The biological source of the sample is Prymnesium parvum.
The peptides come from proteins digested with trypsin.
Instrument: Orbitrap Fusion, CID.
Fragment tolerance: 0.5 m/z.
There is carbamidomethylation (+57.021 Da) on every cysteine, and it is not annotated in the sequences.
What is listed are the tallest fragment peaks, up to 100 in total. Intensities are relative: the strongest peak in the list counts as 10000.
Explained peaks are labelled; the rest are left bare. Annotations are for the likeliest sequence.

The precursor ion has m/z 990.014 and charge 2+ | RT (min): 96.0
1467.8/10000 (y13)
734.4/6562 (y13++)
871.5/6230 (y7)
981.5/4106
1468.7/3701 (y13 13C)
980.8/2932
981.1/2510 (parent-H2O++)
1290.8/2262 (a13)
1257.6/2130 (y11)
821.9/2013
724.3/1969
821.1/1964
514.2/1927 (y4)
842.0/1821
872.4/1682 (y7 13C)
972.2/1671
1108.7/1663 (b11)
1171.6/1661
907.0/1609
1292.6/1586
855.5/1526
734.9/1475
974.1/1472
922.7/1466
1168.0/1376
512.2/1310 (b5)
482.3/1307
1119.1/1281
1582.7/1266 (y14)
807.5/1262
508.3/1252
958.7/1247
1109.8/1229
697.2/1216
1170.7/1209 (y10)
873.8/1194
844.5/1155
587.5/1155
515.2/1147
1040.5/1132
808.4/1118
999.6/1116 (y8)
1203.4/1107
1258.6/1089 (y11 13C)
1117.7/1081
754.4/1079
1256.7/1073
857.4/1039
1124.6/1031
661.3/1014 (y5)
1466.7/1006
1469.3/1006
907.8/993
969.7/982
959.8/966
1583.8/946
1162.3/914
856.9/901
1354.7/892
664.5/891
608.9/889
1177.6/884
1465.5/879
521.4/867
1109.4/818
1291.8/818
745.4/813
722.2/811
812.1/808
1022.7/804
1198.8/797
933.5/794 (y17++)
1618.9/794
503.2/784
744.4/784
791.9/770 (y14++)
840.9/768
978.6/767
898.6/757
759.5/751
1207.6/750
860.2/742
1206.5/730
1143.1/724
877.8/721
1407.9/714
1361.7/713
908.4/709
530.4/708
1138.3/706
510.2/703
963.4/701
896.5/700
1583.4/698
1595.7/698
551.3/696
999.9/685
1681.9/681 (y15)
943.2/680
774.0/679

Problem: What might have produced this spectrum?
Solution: LAIVDPLSGNQPLFSHDR - very strong

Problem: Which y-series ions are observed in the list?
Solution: y4, y5, y7, y8, y10, y11, y13, y14, y15 and y17.

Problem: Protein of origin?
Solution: asparagine synthase (glutamine-hydrolyzing) (AB1Y20_021799, A0AB34JMG7), residues 95 to 112.

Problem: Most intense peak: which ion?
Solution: The ion observed at m/z 1467.8 is y13. It represents the last 13 residues (PLSGNQPLFSHDR), charge 1+.